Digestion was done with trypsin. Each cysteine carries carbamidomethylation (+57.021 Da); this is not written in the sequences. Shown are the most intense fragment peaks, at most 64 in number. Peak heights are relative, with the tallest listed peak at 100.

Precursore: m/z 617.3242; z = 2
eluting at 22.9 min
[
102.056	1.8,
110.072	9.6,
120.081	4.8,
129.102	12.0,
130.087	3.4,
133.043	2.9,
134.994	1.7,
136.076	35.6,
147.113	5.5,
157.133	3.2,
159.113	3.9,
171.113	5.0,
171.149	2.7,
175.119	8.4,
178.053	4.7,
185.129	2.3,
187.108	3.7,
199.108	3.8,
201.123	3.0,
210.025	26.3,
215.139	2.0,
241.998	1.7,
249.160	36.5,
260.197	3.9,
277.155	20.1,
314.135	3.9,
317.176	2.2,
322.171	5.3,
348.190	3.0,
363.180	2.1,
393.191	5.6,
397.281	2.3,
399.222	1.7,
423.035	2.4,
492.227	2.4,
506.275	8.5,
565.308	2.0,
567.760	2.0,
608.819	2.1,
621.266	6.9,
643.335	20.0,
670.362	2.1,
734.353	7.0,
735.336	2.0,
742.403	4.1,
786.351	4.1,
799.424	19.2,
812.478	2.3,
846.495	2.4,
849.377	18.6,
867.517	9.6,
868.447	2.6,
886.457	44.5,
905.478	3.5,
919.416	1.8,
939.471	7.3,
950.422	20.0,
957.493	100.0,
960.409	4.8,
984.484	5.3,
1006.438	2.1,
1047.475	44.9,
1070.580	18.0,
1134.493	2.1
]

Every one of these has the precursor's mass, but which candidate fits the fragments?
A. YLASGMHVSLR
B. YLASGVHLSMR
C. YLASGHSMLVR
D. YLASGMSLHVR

B. Series b and y, matched ions: 8 for A, 12 for B, 8 for C and 8 for D.

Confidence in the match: 99%
Annotated peaks: 175.119 [y1], 393.191 [y3], 506.275 [y4], 643.335 [y5], 322.171 [y5++], 742.403 [y6], 799.424 [y7], 886.457 [y8], 957.493 [y9], 1070.580 [y10], 277.155 [b2], 348.190 [b3], 868.447 [y8-H2O], 249.160 [a2], 157.133 [int(LA-CO)], 185.129 [int(LA)], 201.123 [int(LS)], 110.072 [immonium H], 136.076 [immonium Y]